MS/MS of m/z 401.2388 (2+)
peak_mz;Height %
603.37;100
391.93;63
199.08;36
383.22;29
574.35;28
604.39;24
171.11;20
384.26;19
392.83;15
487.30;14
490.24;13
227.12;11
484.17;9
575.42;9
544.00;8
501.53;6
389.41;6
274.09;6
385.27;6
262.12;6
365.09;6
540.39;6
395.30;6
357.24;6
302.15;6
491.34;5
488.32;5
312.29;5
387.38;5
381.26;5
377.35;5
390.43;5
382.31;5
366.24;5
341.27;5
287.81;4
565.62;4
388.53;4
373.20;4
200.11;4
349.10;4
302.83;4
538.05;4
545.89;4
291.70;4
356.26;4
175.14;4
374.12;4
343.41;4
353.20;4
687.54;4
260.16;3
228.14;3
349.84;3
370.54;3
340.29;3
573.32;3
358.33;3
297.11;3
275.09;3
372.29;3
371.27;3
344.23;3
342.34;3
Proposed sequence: VVIIDDK, probable, 85%
Chemical formula: C36H64N8O12; Theoretical neutral mass: 800.4644 Da; Explained intensity: 45%; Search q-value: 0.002; Observed mass: 800.463 Da; Residues the ladder does not order: I4-D5, D6-K7
Assigned peaks: a2 at 171.11, b2 at 199.08, y2 at 262.12, b3 at 312.29, precursor-H2O++ at 391.93, y4 at 490.24, y4 iso1 at 491.34, b5 at 540.39, y5 at 603.37, y5 iso1 at 604.39

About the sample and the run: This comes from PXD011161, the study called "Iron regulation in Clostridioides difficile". Sample organism: Clostridioides difficile 050-P50-2011. The protease used was trypsin. Instrument: LTQ Orbitrap Elite; fragmentation: CID. Expect fragment mass errors of up to 0.5 m/z.